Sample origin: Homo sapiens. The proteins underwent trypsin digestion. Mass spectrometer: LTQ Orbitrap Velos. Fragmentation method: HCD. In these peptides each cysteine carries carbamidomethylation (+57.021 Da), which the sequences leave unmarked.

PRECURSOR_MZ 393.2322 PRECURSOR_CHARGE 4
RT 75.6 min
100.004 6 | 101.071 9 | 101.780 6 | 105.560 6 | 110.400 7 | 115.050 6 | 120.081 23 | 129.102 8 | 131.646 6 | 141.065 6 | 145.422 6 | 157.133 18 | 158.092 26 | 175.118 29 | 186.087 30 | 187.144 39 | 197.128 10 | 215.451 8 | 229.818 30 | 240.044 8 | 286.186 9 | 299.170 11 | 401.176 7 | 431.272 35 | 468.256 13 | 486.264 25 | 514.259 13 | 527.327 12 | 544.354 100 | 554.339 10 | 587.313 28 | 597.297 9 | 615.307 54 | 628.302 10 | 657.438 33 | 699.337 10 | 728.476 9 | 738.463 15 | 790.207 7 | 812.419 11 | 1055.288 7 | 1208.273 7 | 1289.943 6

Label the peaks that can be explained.
* 175.118 = y1
* 431.272 = y3
* 544.354 = y4
* 657.438 = y5
* 728.476 = y6
* 486.264 = b4
* 615.307 = b5
* 158.092 = y1-NH3
* 286.186 = y2-NH3
* 527.327 = y4-NH3
* 197.128 = b2-H2O
* 468.256 = b4-H2O
* 597.297 = b5-H2O
* 187.144 = a2
* 587.313 = a5
* 186.087 = internal NA
* 299.170 = internal INA
* 401.176 = internal RDE
* 514.259 = internal LRDE
* 101.071 = Q immonium

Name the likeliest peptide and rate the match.
TLRDEINAILQKR
Estimated confidence: 0.99

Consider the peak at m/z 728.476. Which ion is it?
The ion y6 accounts for m/z 728.476: the last 6 residues (AILQKR), charge 1+.

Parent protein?
Methionine synthase (MTR, Q99707), residues 17 to 29.